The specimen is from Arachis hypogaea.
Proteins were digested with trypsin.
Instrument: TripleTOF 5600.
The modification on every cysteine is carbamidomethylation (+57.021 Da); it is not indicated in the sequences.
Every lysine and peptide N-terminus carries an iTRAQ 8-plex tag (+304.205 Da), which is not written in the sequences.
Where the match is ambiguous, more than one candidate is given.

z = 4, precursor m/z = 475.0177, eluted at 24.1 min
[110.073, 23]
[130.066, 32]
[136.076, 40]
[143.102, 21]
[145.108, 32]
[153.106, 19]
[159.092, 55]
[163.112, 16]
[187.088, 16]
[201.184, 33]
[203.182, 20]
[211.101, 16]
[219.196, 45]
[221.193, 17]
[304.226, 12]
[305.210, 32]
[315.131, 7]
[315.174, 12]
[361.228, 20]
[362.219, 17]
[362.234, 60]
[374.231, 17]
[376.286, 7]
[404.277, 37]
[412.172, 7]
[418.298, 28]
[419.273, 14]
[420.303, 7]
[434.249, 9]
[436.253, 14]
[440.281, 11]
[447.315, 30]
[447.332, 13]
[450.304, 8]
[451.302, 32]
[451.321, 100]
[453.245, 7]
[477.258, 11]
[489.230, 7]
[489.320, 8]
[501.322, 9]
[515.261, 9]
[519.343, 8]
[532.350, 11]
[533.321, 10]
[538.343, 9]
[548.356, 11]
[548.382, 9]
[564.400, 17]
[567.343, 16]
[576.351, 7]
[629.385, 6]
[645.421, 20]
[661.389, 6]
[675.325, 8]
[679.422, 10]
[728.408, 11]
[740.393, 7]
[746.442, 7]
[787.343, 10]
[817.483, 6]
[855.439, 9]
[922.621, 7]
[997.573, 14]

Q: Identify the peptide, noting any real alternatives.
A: GLPSSASWQDLK
Est. probability: 99%

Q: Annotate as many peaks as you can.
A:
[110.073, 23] n/a
[130.066, 32] n/a
[136.076, 40] n/a
[143.102, 21] n/a
[145.108, 32] n/a
[153.106, 19] n/a
[159.092, 55] W immonium
[163.112, 16] n/a
[187.088, 16] n/a
[201.184, 33] n/a
[203.182, 20] n/a
[211.101, 16] n/a
[219.196, 45] n/a
[221.193, 17] n/a
[304.226, 12] n/a
[305.210, 32] n/a
[315.131, 7] n/a
[315.174, 12] n/a
[361.228, 20] n/a
[362.219, 17] n/a
[362.234, 60] b1
[374.231, 17] n/a
[376.286, 7] n/a
[404.277, 37] n/a
[412.172, 7] n/a
[418.298, 28] n/a
[419.273, 14] n/a
[420.303, 7] n/a
[434.249, 9] n/a
[436.253, 14] n/a
[440.281, 11] n/a
[447.315, 30] a2
[447.332, 13] n/a
[450.304, 8] n/a
[451.302, 32] n/a
[451.321, 100] y1
[453.245, 7] n/a
[477.258, 11] n/a
[489.230, 7] n/a
[489.320, 8] n/a
[501.322, 9] n/a
[515.261, 9] n/a
[519.343, 8] n/a
[532.350, 11] n/a
[533.321, 10] n/a
[538.343, 9] n/a
[548.356, 11] n/a
[548.382, 9] n/a
[564.400, 17] y2
[567.343, 16] n/a
[576.351, 7] n/a
[629.385, 6] n/a
[645.421, 20] n/a
[661.389, 6] n/a
[675.325, 8] n/a
[679.422, 10] y3
[728.408, 11] n/a
[740.393, 7] n/a
[746.442, 7] b5
[787.343, 10] n/a
[817.483, 6] b6
[855.439, 9] n/a
[922.621, 7] n/a
[997.573, 14] n/a

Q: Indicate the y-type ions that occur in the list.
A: y1, y2 and y3.

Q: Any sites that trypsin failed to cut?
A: Count: 0.